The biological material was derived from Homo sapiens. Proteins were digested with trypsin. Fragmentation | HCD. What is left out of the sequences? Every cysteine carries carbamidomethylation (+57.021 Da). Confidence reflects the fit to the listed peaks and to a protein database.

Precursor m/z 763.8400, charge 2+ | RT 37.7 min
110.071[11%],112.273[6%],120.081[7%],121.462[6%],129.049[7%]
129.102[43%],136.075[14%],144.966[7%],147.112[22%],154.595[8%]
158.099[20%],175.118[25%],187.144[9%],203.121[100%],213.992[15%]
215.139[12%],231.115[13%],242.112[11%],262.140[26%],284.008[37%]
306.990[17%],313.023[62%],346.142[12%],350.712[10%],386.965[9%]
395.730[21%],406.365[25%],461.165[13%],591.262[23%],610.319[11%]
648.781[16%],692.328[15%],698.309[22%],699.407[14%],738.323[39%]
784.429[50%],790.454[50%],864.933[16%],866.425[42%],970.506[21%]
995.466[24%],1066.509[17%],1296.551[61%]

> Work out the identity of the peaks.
[(203.121, "a2"), (1296.551, "y11"), (129.102, "y1-H2O"), (866.425, "y7"), (738.323, "y6"), (262.140, "y2"), (995.466, "y8"), (591.262, "y5"), (698.309, "y12²⁺"), (147.112, "y1"), (1066.509, "y9"), (648.781, "y11²⁺"), (461.165, "b4"), (231.115, "b2"), (346.142, "b3"), (120.081, "Imm-F")]

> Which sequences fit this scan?
- MVN[+0.9840]DAEKFAEEDK | 99%